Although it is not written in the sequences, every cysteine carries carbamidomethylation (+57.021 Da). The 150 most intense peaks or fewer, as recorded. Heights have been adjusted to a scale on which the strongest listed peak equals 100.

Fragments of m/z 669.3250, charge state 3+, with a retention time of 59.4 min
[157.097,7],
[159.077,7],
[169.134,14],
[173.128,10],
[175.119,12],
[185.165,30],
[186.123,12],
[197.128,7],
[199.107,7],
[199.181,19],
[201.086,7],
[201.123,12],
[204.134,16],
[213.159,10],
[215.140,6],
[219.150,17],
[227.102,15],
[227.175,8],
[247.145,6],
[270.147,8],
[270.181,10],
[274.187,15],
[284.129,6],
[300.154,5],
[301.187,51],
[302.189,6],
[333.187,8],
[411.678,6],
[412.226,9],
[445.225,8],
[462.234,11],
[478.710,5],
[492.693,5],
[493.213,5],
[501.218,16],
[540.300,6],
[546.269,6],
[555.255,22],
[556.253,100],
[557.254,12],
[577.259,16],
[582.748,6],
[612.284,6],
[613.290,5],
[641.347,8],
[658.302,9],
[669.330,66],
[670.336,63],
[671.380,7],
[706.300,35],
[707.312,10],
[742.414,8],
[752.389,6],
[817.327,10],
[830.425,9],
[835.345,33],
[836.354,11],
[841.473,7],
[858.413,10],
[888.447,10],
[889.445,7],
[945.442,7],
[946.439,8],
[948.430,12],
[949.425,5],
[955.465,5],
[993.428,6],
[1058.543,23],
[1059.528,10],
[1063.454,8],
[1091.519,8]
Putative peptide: ISSIKGEDLDIEEDETGR (99%)
PTMs: none; Molecular formula: C82H136N22O36; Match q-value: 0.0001
Fragment ions:
173.128	a_2
175.119	y_1
201.123	b_2
270.147	b_3-H2O
333.187	y_3
462.234	y_4
577.259	y_5
706.300	y_6
817.327	y_7-H2O
830.425	b_8
835.345	y_7
836.354	y_7 iso1
948.430	y_8
949.425	y_8 iso1
1058.543	b_10
1063.454	y_9

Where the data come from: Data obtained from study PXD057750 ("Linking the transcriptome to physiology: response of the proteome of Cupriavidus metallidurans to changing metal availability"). The biological material was derived from Cupriavidus metallidurans CH34. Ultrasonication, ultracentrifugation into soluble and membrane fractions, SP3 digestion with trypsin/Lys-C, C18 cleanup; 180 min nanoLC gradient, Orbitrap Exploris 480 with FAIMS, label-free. Sample details: medium: Tris-buffered mineral salt medium with sodium gluconate. Digestion protease: trypsin. Run on Orbitrap Exploris 480, fragmented with HCD.